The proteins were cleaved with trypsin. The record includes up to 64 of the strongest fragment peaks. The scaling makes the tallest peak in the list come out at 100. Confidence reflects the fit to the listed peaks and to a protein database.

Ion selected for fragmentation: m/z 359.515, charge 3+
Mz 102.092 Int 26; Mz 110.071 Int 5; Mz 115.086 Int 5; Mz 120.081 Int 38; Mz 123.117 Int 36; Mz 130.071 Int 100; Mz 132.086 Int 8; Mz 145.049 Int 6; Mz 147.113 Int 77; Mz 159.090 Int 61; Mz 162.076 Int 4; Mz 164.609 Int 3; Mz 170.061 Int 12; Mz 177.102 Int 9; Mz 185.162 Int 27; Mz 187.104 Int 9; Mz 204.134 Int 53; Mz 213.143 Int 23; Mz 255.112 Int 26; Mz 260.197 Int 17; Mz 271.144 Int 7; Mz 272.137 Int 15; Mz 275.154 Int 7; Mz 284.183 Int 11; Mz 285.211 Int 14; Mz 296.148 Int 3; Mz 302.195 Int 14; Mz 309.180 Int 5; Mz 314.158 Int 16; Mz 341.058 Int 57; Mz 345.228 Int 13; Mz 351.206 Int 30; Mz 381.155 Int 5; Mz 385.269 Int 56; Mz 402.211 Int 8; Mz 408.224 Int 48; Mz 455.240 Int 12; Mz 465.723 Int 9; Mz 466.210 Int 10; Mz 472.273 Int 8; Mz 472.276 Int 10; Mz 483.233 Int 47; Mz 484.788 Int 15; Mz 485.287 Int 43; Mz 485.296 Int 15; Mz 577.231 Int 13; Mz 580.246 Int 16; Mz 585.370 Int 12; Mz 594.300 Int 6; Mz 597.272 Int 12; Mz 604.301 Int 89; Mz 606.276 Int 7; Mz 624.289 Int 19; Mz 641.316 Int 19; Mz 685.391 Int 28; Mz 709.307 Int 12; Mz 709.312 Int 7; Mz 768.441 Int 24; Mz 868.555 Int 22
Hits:
  DRPNWGFGK (99%)
Mods: none; Molecular formula: C49H69N15O13; Monoisotopic mass: 1075.5199 Da; Matched intensity: 35%; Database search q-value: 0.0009; Stretches of unproven order: D1-R2, P3-N4
Peak labels: 147.11 -> y1+, 204.13 -> y2+, 351.21 -> y3+, 408.22 -> y4+, 594.30 -> y5+, 272.14 -> b2+, 483.23 -> b4+, 465.72 -> b8++, 187.10 -> y2-NH3+, 255.11 -> b2-NH3+, 466.21 -> b4-NH3+, 709.31 -> b6-NH3+, 455.24 -> a4+, 120.08 -> imm. F, 159.09 -> imm. W